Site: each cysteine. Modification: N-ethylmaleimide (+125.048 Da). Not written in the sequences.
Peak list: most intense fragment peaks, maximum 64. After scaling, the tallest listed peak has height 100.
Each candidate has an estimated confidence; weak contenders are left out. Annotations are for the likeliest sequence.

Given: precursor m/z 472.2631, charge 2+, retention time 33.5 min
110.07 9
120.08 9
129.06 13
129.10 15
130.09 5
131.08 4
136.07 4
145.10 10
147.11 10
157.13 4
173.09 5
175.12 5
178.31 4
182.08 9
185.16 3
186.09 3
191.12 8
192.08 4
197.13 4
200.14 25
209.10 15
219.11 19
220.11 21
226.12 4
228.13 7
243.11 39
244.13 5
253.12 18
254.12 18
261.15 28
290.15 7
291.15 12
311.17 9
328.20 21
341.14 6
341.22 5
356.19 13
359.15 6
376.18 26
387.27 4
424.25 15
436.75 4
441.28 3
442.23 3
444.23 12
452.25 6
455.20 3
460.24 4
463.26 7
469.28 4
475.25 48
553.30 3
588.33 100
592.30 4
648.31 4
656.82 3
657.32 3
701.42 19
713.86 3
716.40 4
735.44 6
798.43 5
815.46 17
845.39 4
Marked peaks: 129.06: b2, 129.10: y1-H2O, 130.09: y1-NH3, 147.11: y1, 186.09: internal-AN, 200.14: internal-NI-CO, 228.13: internal-NI, 243.11: b3, 244.13: y2-NH3, 261.15: y2, 328.20: a4, 341.22: internal-NIL, 356.19: b4, 359.15: y3-NH3, 376.18: y3, 441.28: a5, 442.23: internal-LVDN, 452.25: b5-NH3, 463.26: precursor-H2O^2, 469.28: b5, 475.25: y4, 588.33: y5, 701.42: y6, 798.43: y7-NH3, 815.46: y7
Sequences that fit: {"GANILVDNK": "99%"}
Formula: C40H70N12O14; Monoisotopic mass: 942.5134 Da; Mass error: -1.9 ppm; Share of listed intensity explained: 60%; Bond coverage: 7 of 8; Observed mass: 942.512 Da

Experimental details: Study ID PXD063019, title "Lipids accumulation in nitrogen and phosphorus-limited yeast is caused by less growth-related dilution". Species in the dataset: Yarrowia lipolytica and Rhodotorula toruloides. Conditions of this sample: strain: IFO0880; material: cells; method: label-free data-dependent acquisition, Orbitrap Fusion Lumos. Enzyme used for proteolysis: trypsin. Fragmented by HCD.